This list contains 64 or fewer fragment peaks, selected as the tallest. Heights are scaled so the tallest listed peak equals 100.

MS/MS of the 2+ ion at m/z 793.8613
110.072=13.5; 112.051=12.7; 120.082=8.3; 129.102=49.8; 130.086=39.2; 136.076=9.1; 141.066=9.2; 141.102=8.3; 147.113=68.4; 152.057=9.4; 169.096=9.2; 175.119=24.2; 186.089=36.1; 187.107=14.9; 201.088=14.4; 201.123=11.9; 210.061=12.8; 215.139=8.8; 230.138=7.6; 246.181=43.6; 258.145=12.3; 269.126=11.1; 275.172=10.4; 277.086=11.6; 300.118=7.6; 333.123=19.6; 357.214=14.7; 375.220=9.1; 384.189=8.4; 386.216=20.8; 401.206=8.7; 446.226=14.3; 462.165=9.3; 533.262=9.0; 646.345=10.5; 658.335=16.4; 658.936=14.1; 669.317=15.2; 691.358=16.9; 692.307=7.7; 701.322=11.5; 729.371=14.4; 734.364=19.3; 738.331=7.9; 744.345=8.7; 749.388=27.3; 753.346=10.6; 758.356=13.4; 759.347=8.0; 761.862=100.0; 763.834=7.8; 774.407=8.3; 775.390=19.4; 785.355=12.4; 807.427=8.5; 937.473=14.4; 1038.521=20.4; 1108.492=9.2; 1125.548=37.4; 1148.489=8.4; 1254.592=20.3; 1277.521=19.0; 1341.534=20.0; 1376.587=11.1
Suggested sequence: ANM[Oxidation]ESTYQRDEVK [99%]
Molecular formula: C64H103N19O26S
Intensity explained: 54%
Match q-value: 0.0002
Protein's organism: Caenorhabditis elegans
Precursor neutral mass: 1585.708 Da
Order not shown by the fragments: A1-N2, R9-D10
Matched peaks:
* 129.102 = y_1-H2O
* 130.086 = y_1-NH3
* 136.076 = imm(Y)
* 147.113 = y_1
* 186.089 = b_2
* 246.181 = y_2
* 269.126 = b_3-CH4SO
* 333.123 = b_3
* 357.214 = y_3-H2O
* 375.220 = y_3
* 462.165 = b_4
* 646.345 = y_5
* 669.317 = y_11-CH4SO++
* 692.307 = y_11-H2O++
* 701.322 = y_11++
* 761.862 = prec-CH4SO++
* 774.407 = y_6
* 785.355 = prec-NH3++
* 937.473 = y_7
* 1038.521 = y_8
* 1125.548 = y_9
* 1148.489 = b_10-CH4SO
* 1254.592 = y_10
* 1341.534 = b_11

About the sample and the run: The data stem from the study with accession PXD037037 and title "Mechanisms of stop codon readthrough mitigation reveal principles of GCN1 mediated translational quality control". Organisms in this study: Caenorhabditis elegans and Homo sapiens. Digestion: trypsin. Instrument: Q Exactive HF, HCD.